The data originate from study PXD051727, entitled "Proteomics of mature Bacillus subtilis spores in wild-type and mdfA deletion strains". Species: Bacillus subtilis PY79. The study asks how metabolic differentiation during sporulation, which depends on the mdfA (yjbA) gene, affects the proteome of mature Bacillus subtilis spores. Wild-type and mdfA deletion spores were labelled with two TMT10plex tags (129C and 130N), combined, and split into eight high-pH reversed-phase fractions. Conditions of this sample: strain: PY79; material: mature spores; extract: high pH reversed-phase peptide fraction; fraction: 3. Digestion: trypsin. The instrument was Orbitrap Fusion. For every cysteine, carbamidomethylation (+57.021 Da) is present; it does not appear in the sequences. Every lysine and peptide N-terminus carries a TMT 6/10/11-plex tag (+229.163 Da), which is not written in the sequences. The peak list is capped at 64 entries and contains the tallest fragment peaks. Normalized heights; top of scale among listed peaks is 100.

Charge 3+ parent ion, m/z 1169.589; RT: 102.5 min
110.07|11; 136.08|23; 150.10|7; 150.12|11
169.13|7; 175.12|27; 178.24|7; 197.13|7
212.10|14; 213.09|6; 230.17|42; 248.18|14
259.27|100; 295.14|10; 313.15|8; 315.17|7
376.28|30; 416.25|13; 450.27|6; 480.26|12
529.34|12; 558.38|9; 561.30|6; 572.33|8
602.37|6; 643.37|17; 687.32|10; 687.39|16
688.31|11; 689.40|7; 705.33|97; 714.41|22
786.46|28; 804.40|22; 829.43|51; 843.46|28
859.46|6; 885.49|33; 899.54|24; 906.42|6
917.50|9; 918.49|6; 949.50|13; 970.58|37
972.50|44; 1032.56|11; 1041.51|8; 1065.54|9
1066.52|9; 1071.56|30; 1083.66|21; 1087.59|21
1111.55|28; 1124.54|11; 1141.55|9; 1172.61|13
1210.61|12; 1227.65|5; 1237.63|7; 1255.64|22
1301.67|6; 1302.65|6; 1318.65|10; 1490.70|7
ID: DVQAADPDTLPNTYLQYYLFPDDM(ox)VK
Probability: 90%
Molecular formula: C154[13C]8H242N32[15N]2O50S
Species: Bacillus subtilis
Precursor neutral mass: 3505.745 Da
Ion assignments: 829.43 [b6]; 230.17 [cleaved tag]; 885.49 [y6-CH4SO]; 376.28 [y1]; 136.08 [immonium Y]; 714.41 [b5]; 1255.64 [b10]; 643.37 [b4]; 949.50 [y6]; 1032.56 [y7-CH4SO]; 1124.54 [b9-H2O]; 558.38 [y3-CH4SO]; 1041.51 [b8]; 572.33 [b3]; 1237.63 [b10-H2O]; 1227.65 [a10]